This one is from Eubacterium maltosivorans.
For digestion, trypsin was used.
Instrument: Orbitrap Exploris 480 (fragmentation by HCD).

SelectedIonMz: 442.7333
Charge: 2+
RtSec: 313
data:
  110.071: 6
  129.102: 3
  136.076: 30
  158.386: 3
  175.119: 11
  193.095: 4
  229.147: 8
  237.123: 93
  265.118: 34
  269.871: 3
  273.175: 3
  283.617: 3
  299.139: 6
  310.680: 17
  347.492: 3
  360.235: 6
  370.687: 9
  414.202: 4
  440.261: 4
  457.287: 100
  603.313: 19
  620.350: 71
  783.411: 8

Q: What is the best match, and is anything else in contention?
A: TYYPGKR
Reliability: firm

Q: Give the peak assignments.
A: 175.119 is y1 | 360.235 is y3 | 457.287 is y4 | 229.147 is y4(2+) | 620.350 is y5 | 310.680 is y5(2+) | 783.411 is y6 | 265.118 is b2 | 440.261 is y4-NH3 | 237.123 is a2 | 136.076 is imm. Y

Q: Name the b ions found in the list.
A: b2.